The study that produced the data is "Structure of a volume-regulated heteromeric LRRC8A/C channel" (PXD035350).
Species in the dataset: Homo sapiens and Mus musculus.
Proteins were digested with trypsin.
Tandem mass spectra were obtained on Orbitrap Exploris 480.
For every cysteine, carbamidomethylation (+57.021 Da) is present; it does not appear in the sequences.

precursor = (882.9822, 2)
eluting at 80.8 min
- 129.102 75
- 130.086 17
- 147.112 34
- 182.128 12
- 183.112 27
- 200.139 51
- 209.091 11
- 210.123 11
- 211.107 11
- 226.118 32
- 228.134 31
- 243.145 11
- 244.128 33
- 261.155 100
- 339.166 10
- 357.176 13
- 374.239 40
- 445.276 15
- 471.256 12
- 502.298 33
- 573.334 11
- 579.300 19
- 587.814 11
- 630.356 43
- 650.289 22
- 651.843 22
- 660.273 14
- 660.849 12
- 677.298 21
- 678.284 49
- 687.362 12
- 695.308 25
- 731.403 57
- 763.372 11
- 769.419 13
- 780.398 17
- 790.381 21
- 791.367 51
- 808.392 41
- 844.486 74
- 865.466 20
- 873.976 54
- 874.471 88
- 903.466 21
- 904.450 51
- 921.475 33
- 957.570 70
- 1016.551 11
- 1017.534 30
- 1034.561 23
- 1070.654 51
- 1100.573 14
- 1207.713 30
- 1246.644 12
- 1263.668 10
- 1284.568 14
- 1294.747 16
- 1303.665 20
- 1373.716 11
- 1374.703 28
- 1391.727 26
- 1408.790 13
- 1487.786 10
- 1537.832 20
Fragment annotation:
147.112 → y1 +K
261.155 → y2 +N
374.239 → y3 +L
445.276 → y4 +A
502.298 → y5 +G
573.334 → y6 +A
630.356 → y7 +G
731.403 → y8 +T
844.486 → y9 +L
957.570 → y10 +I
1070.654 → y11 +L
1207.713 → y12 +H
1294.747 → y13 +S
1408.790 → y14 +N
1537.832 → y15 +E
769.419 → y15(2+)
228.134 → b2 +QV
357.176 → b3 +E
695.308 → b6 +NSH
808.392 → b7 +L
921.475 → b8 +I
1034.561 → b9 +L
1263.668 → b12 +TGA
660.849 → b13(2+) +G
1391.727 → b14 +A
129.102 → y1-H2O
130.086 → y1-NH3
243.145 → y2-H2O
244.128 → y2-NH3
210.123 → b2-H2O
211.107 → b2-NH3
339.166 → b3-H2O
677.298 → b6-H2O
678.284 → b6-NH3
790.381 → b7-H2O
791.367 → b7-NH3
903.466 → b8-H2O
904.450 → b8-NH3
1016.551 → b9-H2O
1017.534 → b9-NH3
587.814 → b11-H2O(2+)
1246.644 → b12-NH3
1303.665 → b13-NH3
651.843 → b13-H2O(2+)
1373.716 → b14-H2O
1374.703 → b14-NH3
687.362 → b14-H2O(2+)
1487.786 → b15-NH3
200.139 → a2
780.398 → a7
873.976 → precursor-H2O(2+)
874.471 → precursor-NH3(2+)
Call: QVENSHLILTGAGALNK (confidence 50%); else QVENSHIILTGAGALNK (confidence 50%)
Mass alone cannot separate the I and L versions.
Neutral mass: 1763.950 Da